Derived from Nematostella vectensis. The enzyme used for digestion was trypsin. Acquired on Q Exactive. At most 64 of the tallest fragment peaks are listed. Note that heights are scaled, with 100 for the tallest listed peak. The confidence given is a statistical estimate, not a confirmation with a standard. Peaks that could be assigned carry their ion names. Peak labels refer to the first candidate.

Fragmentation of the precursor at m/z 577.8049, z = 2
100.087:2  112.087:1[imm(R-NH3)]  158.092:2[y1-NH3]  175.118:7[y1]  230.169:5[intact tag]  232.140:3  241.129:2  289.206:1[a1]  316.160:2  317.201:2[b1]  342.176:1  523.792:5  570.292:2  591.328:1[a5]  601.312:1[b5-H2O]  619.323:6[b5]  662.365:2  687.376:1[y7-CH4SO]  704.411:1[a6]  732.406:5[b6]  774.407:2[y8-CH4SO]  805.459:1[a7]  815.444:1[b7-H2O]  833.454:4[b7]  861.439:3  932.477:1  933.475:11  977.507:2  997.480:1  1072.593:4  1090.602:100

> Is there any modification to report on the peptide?
Yes, record a TMT 6/10/11-plex tag on the N-terminus and oxidation on M8.

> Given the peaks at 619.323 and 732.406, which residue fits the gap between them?
The residue mass of leucine or isoleucine (L/I) is 113.084, which matches the gap of 113.083.

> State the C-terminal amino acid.
That is arginine (R).

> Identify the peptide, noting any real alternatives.
(tmt)-SSGGTLTM(ox)R
Posterior probability: 0.99

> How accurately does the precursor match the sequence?
-1.0 ppm, based on a calculated m/z of 577.8055.

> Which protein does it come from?
Tudor domain-containing protein (NEMVEDRAFT_v1g247841, A7SWQ8), residues 24 to 32.

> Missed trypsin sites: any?
Missed sites: 0.